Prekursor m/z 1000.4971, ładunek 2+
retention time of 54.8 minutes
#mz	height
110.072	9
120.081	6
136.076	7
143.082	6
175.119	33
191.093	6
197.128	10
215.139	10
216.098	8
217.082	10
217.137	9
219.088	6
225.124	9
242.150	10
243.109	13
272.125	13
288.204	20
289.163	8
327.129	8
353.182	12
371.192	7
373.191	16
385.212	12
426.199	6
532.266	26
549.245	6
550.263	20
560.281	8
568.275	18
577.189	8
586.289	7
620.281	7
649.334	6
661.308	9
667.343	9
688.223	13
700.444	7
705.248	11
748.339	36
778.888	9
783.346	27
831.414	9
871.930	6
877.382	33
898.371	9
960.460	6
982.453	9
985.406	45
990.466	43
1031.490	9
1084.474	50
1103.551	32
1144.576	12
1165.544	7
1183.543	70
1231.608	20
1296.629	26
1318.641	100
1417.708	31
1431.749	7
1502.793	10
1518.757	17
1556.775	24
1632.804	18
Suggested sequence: MLQAPESVLAEHYQDLR, 98%
Modifications: none; Calculated mass: 1998.9833 Da; Bond coverage: 8 of 16; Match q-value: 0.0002; Neutral mass: 1998.980 Da; Stretches of unproven order: M1-Q3, P5-V8, H12-D15
Fragment matches: 110.072 -> immonium H | 136.076 -> immonium Y | 175.119 -> y1+ | 217.137 -> a2+ | 288.204 -> y2+ | 373.191 -> b3+ | 778.888 -> y13++ | 831.414 -> y6+ | 960.460 -> y7+ | 1031.490 -> y8+ | 1144.576 -> y9+ | 1556.775 -> y13+
Probably mixed in: TDMDNQIVVSDYAQMDR (2+), giving 217.082 -> b2+ | 549.245 -> y4+ | 577.189 -> b5+ | 620.281 -> y5+ | 705.248 -> b6+ | 783.346 -> y6+ | 898.371 -> y7+ | 985.406 -> y8+ | 1084.474 -> y9+ | 1183.543 -> y10+ | 1296.629 -> y11+

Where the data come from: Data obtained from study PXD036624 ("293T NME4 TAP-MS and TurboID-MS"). The sample derives from Homo sapiens. The sample: strain: HEK293T; material: cells; treatment: bait: NME4. The peptides come from proteins digested with trypsin. Instrument and fragmentation method: Q Exactive HF, HCD.